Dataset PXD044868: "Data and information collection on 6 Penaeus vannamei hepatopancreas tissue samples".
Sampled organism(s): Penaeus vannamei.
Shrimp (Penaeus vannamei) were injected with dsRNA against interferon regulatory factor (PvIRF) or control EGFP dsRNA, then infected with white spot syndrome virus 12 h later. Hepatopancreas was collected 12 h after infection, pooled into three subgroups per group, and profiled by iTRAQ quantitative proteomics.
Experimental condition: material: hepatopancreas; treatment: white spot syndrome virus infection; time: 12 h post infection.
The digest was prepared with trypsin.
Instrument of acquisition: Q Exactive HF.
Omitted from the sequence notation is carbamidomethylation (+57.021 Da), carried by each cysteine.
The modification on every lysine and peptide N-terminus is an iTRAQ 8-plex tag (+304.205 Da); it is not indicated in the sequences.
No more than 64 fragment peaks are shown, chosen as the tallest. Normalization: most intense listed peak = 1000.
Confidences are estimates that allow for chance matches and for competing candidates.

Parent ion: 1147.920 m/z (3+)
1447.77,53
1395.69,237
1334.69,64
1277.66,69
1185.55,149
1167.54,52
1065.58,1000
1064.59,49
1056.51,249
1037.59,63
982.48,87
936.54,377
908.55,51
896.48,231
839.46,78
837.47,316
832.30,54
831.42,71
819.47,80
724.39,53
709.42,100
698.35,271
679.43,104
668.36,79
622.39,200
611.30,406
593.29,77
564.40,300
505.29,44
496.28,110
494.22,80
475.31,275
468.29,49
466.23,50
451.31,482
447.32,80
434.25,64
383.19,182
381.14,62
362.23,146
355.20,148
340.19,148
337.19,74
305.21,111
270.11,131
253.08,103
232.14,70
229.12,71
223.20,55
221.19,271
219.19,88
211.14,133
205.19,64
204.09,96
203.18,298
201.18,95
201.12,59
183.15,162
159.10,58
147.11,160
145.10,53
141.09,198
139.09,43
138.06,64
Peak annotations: {"183.15": "int. PL-CO", "201.12": "int. LS", "211.14": "int. PL", "229.12": "int. VE", "270.11": "int. PN[Deamidated]G", "340.19": "int. PLE", "362.23": "b1", "383.19": "int. PN[Deamidated]GI", "447.32": "a2", "451.31": "y1", "475.31": "b2", "564.40": "y2", "611.30": "int. PN[Deamidated]GIID", "622.39": "b3", "679.43": "y3", "698.35": "y9++", "709.42": "b4", "819.47": "b5-H2O", "837.47": "b5", "839.46": "y4", "896.48": "y5", "908.55": "a6", "936.54": "b6", "1037.59": "a7", "1056.51": "y6", "1065.58": "b7", "1167.54": "y7-H2O", "1185.55": "y7", "1277.66": "b9", "1334.69": "b10", "1395.69": "y9", "1447.77": "b11"}
Proposed sequence: GIFSQVEPN[Deamidated]GIIDLSGNPLECGCDLK [very strong]
Theoretical neutral mass: 3440.7417 Da; Order not shown by the fragments: P8-N9, I12-N17, P18-L19